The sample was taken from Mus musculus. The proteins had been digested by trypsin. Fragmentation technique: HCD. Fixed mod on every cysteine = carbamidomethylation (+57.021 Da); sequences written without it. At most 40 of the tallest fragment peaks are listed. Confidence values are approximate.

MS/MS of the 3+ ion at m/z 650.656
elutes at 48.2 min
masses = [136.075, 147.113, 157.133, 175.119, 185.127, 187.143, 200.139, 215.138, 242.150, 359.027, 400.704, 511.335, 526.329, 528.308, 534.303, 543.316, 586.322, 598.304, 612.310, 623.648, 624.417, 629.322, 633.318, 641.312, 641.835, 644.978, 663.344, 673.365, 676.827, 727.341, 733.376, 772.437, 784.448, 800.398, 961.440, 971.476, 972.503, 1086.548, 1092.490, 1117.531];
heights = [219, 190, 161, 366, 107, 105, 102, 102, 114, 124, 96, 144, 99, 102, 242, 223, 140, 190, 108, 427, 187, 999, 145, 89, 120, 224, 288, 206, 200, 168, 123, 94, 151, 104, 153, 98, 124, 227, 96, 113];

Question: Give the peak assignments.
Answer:
m/z 136.075: imm Y
m/z 175.119: y1
m/z 511.335: b4
m/z 534.303: y4-CH4SO
m/z 598.304: y4
m/z 612.310: b10++
m/z 624.417: b5
m/z 629.322: precursor-CH4SO+++
m/z 644.978: precursor-NH3+++
m/z 663.344: y5-CH4SO
m/z 676.827: b11++
m/z 727.341: y5
m/z 733.376: b12++
m/z 784.448: b6
m/z 800.398: y6-CH4SO
m/z 972.503: b8
m/z 1086.548: b9

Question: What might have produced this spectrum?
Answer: RILQLCMGNHELYM(ox)R
Confidence: 99%

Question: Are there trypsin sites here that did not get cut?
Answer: 1 (after R1).

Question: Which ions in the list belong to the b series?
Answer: b4, b5, b6, b8, b9, b10, b11 and b12.